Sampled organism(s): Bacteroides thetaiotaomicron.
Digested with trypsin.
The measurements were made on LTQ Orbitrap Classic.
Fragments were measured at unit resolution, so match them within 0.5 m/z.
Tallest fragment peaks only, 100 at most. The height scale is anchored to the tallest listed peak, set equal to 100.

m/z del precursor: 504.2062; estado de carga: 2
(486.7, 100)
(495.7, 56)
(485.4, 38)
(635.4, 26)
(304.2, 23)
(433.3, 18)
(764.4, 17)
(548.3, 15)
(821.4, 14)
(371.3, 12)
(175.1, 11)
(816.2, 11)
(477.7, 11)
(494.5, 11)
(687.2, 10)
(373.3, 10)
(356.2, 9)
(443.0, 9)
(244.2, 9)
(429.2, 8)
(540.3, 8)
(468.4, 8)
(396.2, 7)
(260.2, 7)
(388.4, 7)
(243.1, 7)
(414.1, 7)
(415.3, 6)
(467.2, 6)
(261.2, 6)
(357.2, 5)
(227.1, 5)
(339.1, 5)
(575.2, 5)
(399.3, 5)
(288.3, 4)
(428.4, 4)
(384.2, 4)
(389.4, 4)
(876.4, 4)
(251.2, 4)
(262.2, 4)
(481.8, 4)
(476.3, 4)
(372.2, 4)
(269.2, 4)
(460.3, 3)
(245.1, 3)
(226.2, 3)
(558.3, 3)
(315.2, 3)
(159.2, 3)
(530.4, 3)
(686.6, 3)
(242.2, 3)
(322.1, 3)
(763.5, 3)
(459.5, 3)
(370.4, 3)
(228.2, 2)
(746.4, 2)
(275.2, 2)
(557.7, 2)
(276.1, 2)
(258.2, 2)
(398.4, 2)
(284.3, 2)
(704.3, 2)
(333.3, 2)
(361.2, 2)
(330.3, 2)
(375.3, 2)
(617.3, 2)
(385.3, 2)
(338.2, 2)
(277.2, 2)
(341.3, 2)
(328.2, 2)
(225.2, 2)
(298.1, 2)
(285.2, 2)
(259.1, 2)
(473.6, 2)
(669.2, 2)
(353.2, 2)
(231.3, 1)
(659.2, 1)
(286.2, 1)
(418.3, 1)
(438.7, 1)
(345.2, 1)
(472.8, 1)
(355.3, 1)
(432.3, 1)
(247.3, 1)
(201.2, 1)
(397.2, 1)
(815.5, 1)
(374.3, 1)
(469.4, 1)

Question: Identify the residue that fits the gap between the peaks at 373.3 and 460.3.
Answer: Gap 87.0: serine (S), residue mass 87.0.

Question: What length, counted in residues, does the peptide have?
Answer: 8 residues in total.

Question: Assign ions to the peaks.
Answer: 175.1 -> y_1, 304.2 -> y_2, 433.3 -> y_3, 548.3 -> y_4, 635.4 -> y_5, 764.4 -> y_6, 821.4 -> y_7, 244.2 -> b_2, 373.3 -> b_3, 460.3 -> b_4, 704.3 -> b_6, 530.4 -> y_4-H2O, 617.3 -> y_5-H2O, 746.4 -> y_6-H2O, 226.2 -> b_2-H2O, 356.2 -> b_3-NH3, 495.7 -> prec-H2O^2+, 374.3 -> b_3 isotope

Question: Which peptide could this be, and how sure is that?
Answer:
1) WGESDEER [0.99]